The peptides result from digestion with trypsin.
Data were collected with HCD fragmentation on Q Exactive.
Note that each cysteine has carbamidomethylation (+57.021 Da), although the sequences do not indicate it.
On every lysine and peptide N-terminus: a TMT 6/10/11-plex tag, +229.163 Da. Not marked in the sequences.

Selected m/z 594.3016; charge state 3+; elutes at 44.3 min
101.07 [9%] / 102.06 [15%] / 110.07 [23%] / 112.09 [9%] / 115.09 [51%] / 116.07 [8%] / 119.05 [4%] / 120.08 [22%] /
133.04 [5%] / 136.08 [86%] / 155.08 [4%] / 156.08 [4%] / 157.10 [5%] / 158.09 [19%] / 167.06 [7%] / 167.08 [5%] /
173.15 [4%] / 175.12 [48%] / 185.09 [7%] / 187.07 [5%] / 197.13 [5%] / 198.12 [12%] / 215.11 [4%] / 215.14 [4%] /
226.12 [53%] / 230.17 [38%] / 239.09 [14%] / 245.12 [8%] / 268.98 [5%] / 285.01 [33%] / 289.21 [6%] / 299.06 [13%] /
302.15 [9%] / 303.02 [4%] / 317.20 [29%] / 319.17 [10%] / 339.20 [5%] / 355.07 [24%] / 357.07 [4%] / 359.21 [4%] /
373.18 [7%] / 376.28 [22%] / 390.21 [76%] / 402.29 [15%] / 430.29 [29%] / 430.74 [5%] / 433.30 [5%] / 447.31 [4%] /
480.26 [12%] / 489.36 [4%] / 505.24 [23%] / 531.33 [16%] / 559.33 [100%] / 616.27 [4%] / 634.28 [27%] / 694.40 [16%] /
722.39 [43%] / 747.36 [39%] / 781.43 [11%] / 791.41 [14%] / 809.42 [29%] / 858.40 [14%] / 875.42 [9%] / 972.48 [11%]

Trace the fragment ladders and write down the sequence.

Converting the precursor at m/z 594.3016 (3+) to neutral mass gives 1779.883 Da.

y ladder (C-terminus first), start = water + proton (19.018):
y1 175.12: +156.10 = R
y3 319.17: +144.05 = maybe G + S; order not shown
y4 390.21: +71.04 = A
y5 505.24: +115.03 = D
y6 634.28: +129.04 = E
y7 747.36: +113.08 = L/I
y8 875.42: +128.06 = Q
y9 972.48: +97.06 = P
From the last y ion up to MH+: 808.41 = an unread stretch

In the b series, reading runs from the N-terminus and begins at a proton (1.007):
b1 317.20: +316.19 = S with the terminal +229.16
b2 430.29: +113.09 = L/I
b3 559.33: +129.04 = E
b4 722.39: +163.06 = Y
b5 809.42: +87.03 = S

Reading, N- to C-terminus: SLEYSPQLEDA{144.05}R (unresolved stretches are given as masses). Mass does not tell L from I, so L stands for either.

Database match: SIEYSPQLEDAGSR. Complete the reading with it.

Gap 144.05 -> GS (144.053)
Whole peptide: calculated 1779.884 Da, measured 1779.883.

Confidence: very high, 99%
Peak annotations:
101.07 Imm-Q
102.06 Imm-E
112.09 Imm-R-17
136.08 Imm-Y
157.10 internal-SP-28
158.09 y1-17
167.08 internal-SP-18
175.12 y1
185.09 internal-SP
187.07 internal-DA
198.12 internal-PQ-28
226.12 internal-PQ
230.17 intact tag
245.12 y2-17
289.21 a1
302.15 y3-17
317.20 b1
319.17 y3
339.20 internal-PQL
373.18 y4-17
390.21 y4
402.29 a2
430.29 b2
505.24 y5
531.33 a3
559.33 b3
616.27 y6-18
634.28 y6
694.40 a4
722.39 b4
747.36 y7
781.43 a5
791.41 b5-18
809.42 b5
858.40 y8-17
875.42 y8
972.48 y9